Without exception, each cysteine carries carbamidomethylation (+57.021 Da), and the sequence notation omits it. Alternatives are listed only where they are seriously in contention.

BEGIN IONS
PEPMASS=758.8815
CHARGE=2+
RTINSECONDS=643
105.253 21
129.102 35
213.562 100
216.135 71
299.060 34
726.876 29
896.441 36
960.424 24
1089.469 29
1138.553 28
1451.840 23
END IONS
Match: SKVLESTQGHQM[Oxidation]R, 0.90
Calculated monoisotopic mass: 1515.7464 Da
Error: +1.4 ppm
Matched intensity: 42%
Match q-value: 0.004
Peak identities:
- 960.424: y8
- 1089.469: y9
- 216.135: b2
- 1138.553: y10-CH4SO
- 726.876: p-CH4SO++

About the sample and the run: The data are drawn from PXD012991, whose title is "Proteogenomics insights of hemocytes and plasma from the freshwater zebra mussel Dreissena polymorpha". Source species: Dreissena polymorpha. Proteins were cut into peptides with trypsin. Instrument for these spectra: Q Exactive.